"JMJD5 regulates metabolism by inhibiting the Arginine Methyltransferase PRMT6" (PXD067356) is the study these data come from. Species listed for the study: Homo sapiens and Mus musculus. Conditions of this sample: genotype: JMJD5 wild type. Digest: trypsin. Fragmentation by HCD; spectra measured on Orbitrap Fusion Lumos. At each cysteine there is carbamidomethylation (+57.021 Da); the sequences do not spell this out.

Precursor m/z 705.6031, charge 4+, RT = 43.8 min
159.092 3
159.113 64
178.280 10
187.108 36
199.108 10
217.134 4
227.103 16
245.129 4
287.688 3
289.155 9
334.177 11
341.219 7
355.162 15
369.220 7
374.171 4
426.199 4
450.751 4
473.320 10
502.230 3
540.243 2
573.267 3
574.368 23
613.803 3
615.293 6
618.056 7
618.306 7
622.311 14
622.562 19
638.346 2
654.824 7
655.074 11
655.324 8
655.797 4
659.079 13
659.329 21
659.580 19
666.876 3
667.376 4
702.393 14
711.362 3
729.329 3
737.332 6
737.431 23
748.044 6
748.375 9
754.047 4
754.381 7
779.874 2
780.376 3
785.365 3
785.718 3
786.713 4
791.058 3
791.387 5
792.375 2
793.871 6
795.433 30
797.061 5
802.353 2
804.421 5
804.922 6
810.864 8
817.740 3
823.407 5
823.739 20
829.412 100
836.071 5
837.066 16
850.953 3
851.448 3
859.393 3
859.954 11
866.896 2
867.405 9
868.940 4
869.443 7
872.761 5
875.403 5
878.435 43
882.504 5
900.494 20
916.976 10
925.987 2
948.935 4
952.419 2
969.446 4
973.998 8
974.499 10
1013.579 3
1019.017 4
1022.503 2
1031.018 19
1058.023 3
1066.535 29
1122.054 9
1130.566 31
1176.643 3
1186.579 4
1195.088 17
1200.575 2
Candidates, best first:
#1 SVFPEQANNNEWARYLYYTGRIK, probability 99%
Modifications: none
Monoisotopic mass: 2818.3827 Da
Explained intensity: 73%
Bonds covered: 18 of 22
Measured neutral mass: 2818.383 Da
Assignments: imm(W) (159.092), a2+ (159.113), b2+ (187.108), PE-CO internal (199.108), FP-CO internal (217.134), PE internal (227.103), FP internal (245.129), y5++ (287.688), b3+ (334.177), PEQ internal (355.162), y6++ (369.220), FPE internal (374.171), PEQA internal (426.199), y7++ (450.751), y4+ (473.320), FPEQ internal (502.230), PEQAN internal (540.243), y5+ (574.368), y20++++ (622.311), y20++++ iso1 (622.562), y21++++ (659.079), y21++++ iso1 (659.329), y21++++ iso2 (659.580), y10++ (666.876), y10++ iso1 (667.376), y11++ (702.393), y17+++ (711.362), y6+ (737.431), y18+++ (754.047), y18+++ iso1 (754.381), y12++ (795.433), y19+++ (797.061), y20+++ (829.412), y13-H2O++ (850.953), y13-NH3++ (851.448), y13++ (859.954), y21+++ (878.435), y7+ (900.494), y14++ (916.976), b9-H2O+ (969.446), y15++ (973.998), y15++ iso1 (974.499), y8+ (1013.579), y16-NH3++ (1022.503), y16++ (1031.018), y17-NH3++ (1058.023), y17++ (1066.535), y18-NH3++ (1122.054), y18++ (1130.566), y9+ (1176.643), y19-NH3++ (1186.579), y19++ (1195.088)